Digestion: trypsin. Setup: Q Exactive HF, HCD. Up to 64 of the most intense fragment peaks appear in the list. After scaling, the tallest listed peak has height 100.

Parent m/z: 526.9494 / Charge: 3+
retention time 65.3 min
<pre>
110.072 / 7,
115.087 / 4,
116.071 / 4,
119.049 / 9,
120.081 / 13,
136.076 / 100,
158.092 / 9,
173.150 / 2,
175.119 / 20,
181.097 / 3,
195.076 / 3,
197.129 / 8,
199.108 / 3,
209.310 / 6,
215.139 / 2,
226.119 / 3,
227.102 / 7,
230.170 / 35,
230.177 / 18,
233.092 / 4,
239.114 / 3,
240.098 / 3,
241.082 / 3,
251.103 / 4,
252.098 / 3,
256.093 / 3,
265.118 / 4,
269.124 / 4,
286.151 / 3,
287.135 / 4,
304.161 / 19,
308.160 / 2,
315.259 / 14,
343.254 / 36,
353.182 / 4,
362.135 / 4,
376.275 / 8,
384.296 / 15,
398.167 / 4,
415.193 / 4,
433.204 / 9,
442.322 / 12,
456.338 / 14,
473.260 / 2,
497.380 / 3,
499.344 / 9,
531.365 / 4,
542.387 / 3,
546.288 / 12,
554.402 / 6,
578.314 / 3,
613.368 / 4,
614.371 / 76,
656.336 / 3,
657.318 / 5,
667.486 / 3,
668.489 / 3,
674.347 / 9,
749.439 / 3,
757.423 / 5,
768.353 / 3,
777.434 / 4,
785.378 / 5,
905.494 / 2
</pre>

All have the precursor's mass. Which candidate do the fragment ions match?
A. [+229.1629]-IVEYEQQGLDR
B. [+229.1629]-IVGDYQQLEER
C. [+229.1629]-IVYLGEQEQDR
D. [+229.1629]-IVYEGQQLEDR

B. Matched ions (b and y): 3 for A, 11 for B, 3 for C and 3 for D.

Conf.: 99%
Interpreted peaks: 136.076 = imm. Y | 614.371 = b4 | 343.254 = b1 | 230.170 = cleaved tag | 175.119 = y1 | 304.161 = y2 | 315.259 = a1 | 546.288 = y4 | 442.322 = b2 | 499.344 = b3 | 433.204 = y3 | 158.092 = y1-NH3 | 674.347 = y5 | 785.378 = y6-NH3 | 657.318 = y5-NH3 | 777.434 = b5 | 415.193 = y3-H2O | 287.135 = y2-NH3 | 749.439 = a5 | 656.336 = y5-H2O | 286.151 = y2-H2O | 905.494 = b6